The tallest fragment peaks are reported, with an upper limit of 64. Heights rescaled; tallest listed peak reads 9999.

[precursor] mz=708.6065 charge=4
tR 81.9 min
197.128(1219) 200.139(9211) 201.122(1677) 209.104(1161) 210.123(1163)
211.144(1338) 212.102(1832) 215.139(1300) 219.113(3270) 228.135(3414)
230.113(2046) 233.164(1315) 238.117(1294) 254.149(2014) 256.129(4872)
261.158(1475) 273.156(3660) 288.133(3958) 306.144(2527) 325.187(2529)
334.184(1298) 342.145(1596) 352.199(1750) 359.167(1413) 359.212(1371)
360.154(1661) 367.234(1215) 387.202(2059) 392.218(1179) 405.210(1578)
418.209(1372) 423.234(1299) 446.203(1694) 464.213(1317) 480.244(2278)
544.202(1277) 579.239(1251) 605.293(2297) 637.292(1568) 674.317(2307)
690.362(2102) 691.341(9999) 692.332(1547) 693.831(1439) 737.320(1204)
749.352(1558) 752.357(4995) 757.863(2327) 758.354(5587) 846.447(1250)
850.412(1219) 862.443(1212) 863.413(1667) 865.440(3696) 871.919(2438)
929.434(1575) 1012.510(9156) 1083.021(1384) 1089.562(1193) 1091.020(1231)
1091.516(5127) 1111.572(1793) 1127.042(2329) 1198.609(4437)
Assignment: NIITHAPNLDNIELYWN(deam)SYNNRR
Confidence in the match: 0.55
Other possibilities: NIITHAPNLDNIELYWNSYN(deam)NRR [0.15]; NIITHAPNLDNIELYWNSYNN(deam)RR [0.15]
Same sequence; the site is what is uncertain.
Taxon: Homo sapiens
Labelled peaks (top candidate):
- 200.139: a2
- 758.354: y11++
- 1091.516: y17++
- 228.135: b2
- 325.187: int PNL
- 871.919: y13++
- 1127.042: y18++
- 352.199: int ITH
- 863.413: y13-NH3++
- 405.210: y6++
- 929.434: y14++
- 637.292: y9++
- 749.352: y11-H2O++
- 693.831: y10++
- 423.234: int ITHA
- 210.123: b2-H2O

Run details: Sampled organism(s): Homo sapiens. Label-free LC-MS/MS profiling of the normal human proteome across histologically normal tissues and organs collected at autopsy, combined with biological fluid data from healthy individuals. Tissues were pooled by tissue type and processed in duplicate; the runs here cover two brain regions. Conditions of this sample: material: medulla oblongata; clinical group: normal. Proteins were digested with trypsin. Run on Q Exactive HF, fragmented with HCD.